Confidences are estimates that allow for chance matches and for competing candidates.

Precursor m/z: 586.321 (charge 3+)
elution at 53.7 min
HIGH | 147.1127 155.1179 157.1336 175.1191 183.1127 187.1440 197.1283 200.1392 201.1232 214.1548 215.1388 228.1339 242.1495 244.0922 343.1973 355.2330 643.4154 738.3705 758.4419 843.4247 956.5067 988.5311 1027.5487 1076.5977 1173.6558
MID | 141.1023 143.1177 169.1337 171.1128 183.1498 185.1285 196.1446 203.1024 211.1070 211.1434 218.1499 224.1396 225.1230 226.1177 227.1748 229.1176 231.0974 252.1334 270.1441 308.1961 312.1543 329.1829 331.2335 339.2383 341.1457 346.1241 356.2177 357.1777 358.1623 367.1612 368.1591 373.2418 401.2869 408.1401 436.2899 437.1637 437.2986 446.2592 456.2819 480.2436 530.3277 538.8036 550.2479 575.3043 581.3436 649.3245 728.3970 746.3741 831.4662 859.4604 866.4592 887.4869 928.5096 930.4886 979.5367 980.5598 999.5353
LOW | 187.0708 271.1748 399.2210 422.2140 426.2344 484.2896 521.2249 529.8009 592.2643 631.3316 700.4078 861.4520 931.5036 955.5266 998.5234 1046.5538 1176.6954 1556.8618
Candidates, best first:
- NLGADLPPLKYEDLAK (confidence 99%)
Modifications: none | Theoretical neutral mass: 1755.9407 Da | Bond coverage: 11 of 15 | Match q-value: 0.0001 | Protein: Eburicol 14-alpha-demethylase (MMYC01_202883, A0A175W9Q1) | Location: 339-354 | Organism: Madurella mycetomatis | Observed mass: 1755.941 Da | Residues whose order the peaks leave open: N1-L2, G3-L6
Assigned peaks:
200.1392 a2
244.0922 int GAD
1173.6558 y10
1076.5977 y9
242.1495 int LGA
228.1339 b2
147.1127 y1
738.3705 y6
201.1232 y2-NH3
866.4592 y7
218.1499 y2
436.2899 int PPLK
538.8036 y9 2+
331.2335 y3
211.1070 b2-NH3
339.2383 int PLK
408.1401 int YED
746.3741 int PLKYED
575.3043 y5
308.1961 int LPP
728.3970 y13-NH3 2+
979.5367 y8
446.2592 y4
357.1777 int LGAD
358.1623 int EDL
521.2249 int YEDL
529.8009 y9-H2O 2+

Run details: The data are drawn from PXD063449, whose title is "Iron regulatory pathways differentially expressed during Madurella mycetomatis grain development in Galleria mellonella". Biological source: Madurella mycetomatis. Experimental condition: strain: MM55; material: mycelia; treatment: iron limitation; time: 7 days; medium: iron-deplete yeast nitrogen base with glucose and glutamine, pH 6.5; extract: SDS lysate, FASP tryptic digest. Proteolytic enzyme: trypsin. The spectra come from Q Exactive, and fragmentation was by HCD.